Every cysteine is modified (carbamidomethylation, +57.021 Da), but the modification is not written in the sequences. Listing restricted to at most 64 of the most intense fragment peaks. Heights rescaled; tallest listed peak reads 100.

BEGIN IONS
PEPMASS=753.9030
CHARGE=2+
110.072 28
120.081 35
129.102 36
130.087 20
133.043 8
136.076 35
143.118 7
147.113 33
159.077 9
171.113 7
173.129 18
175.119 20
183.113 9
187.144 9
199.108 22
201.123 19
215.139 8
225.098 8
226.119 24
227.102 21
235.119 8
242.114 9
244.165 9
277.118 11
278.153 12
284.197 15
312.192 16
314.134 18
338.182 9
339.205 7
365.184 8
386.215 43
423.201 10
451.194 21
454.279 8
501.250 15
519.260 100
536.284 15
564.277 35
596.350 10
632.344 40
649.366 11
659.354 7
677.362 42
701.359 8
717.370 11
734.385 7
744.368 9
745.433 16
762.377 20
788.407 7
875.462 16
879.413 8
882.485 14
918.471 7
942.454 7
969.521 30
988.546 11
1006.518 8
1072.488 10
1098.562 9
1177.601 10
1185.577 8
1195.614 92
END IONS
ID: [Formyl]-LGLPESHILPGSMK
Confidence: 85%
Modifications: formylation on the N-terminus | Formula: C67H111N17O20S | Calculated mass: 1505.7912 Da | Error: +0.2 ppm | Bond coverage: 11 of 13 | Observed mass: 1505.791 Da | Residues whose order the peaks leave open: L1-G2, P10-G11
Ions assigned:
m/z 147.113: y1+
m/z 278.153: y2+
m/z 365.184: y3+
m/z 519.260: y5+
m/z 632.344: y6+
m/z 745.433: y7+
m/z 882.485: y8+
m/z 969.521: y9+
m/z 1098.562: y10+
m/z 1195.614: y11+
m/z 199.108: b2+
m/z 312.192: b3+
m/z 762.377: b7+
m/z 875.462: b8+
m/z 988.546: b9+
m/z 129.102: y1-H2O+
m/z 130.087: y1-NH3+
m/z 501.250: y5-H2O+
m/z 1177.601: y11-H2O+
m/z 744.368: b7-H2O+
m/z 171.113: a2+
m/z 284.197: a3+
m/z 734.385: a7+
m/z 225.098: internal SH
m/z 227.102: internal PE
m/z 242.114: internal PGS
m/z 314.134: internal PES
m/z 338.182: internal SHI
m/z 451.194: internal PESH
m/z 564.277: internal PESHI
m/z 677.362: internal PESHIL
m/z 110.072: immonium H

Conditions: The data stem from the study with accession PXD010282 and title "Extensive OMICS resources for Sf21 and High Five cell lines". Species listed for the study: Spodoptera frugiperda and Trichoplusia ni. Experimental condition: strain: Sf21; material: cells; extract: tryptic peptides, high pH reversed-phase prefractionated; method: MaxQuant Andromeda peak list, HCD FTMS. The digesting enzyme was trypsin. The peak lists were processed by MaxQuant, which moves fragments of known charge to their 1+ m/z.